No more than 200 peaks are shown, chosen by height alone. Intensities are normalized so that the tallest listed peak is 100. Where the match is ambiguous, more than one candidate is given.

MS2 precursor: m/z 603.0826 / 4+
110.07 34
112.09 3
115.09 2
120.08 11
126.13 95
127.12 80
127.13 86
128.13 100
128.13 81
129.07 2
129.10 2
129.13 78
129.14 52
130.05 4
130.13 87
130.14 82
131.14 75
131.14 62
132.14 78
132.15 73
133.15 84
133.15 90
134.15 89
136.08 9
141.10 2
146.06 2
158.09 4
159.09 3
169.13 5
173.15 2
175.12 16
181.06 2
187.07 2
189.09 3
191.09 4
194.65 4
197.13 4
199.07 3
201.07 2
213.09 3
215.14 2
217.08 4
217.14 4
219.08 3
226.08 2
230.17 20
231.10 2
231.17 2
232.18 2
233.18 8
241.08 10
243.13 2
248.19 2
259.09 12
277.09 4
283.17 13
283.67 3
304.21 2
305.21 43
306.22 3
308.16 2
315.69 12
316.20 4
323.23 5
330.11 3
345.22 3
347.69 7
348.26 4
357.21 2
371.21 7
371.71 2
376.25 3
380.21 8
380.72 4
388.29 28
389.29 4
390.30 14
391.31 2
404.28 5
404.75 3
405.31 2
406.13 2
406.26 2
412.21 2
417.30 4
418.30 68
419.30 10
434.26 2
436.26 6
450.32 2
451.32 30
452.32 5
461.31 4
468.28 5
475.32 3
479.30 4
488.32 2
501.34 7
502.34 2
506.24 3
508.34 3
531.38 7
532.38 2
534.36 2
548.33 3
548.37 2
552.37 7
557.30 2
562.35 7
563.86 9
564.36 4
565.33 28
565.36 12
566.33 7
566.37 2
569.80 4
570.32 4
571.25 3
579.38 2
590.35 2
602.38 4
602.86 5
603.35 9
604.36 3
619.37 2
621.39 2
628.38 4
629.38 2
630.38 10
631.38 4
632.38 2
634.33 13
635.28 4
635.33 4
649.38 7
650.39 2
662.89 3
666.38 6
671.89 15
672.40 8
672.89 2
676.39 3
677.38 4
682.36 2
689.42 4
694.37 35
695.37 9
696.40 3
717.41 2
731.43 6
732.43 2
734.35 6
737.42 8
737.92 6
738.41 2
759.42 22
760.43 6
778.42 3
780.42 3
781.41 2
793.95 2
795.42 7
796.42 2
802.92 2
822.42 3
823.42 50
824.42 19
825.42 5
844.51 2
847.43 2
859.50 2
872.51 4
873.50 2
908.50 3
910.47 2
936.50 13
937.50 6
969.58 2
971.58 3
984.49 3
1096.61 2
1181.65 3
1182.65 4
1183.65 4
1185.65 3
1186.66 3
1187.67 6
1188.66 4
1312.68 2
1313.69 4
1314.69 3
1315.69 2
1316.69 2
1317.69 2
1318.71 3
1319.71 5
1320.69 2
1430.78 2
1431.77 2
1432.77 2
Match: [+304.2071]-LM[+15.9949]EEIMSEK[+304.2071]ENK[+304.2071]
Posterior probability: 99%
Other possibilities: n/a
Modified residues: a TMTpro tag on the N-terminus, oxidation on M2, a TMTpro tag on K9 and a TMTpro tag on K12
Mass error: -4.1 ppm
Bonds covered: 10 of 11
Protein match: Probable ATP-dependent RNA helicase DDX5 (DDX5, P17844)
Taxon: Homo sapiens
Neutral mass: 2408.301 Da
Order not shown by the fragments: K9-E10
What each peak is:
reporter: 126.13
reporter: 127.12
reporter: 127.13
reporter: 128.13
reporter: 128.13
reporter: 129.13
reporter: 129.14
reporter: 130.13
reporter: 130.14
reporter: 131.14
reporter: 131.14
reporter: 132.14
reporter: 132.15
reporter: 133.15
reporter: 133.15
reporter: 134.15
cleaved tag: 305.21
cleaved tag M+1: 306.22
a1: 390.30
a1 M+1: 391.31
int. M[+15.9949]EE: 406.13
b1: 418.30
b1 M+1: 419.30
y1: 451.32
y1 M+1: 452.32
b2-CH4SO: 501.34
b2-CH4SO M+1: 502.34
y2-NH3: 548.33
y4^2: 563.86
y4^2 M+1: 564.36
b2: 565.33
y2: 565.36
b2 M+1: 566.33
y2 M+1: 566.37
y5-H2O^2: 619.37
y5^2: 628.38
b3-CH4SO: 630.38
int. SEK[+304.2071]-H2O: 631.38
int. SEK[+304.2071]-H2O M+1: 632.38
int. SEK[+304.2071]: 649.38
int. SEK[+304.2071] M+1: 650.39
y6-H2O^2: 662.89
a3: 666.38
y6^2: 671.89
y6^2 M+1: 672.40
y6^2 M+2: 672.89
y3-H2O: 676.39
y3-NH3: 677.38
b3: 694.37
b3 M+1: 695.37
y7^2: 737.42
y7^2 M+1: 737.92
y7^2 M+2: 738.41
b4-CH4SO: 759.42
b4-CH4SO M+1: 760.43
int. SEK[+304.2071]E: 778.42
int. MSEK[+304.2071]: 780.42
y8^2: 793.95
a4: 795.42
a4 M+1: 796.42
b4: 823.42
b4 M+1: 824.42
b4 M+2: 825.42
b5-CH4SO: 872.51
b5-CH4SO M+1: 873.50
a5: 908.50
b5: 936.50
b5 M+1: 937.50

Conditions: This sample is of Homo sapiens origin. The sample: strain: LNCaP; material: nuclear lysate. enzyme=trypsin. Instrument and fragmentation method: Orbitrap Exploris 480, HCD.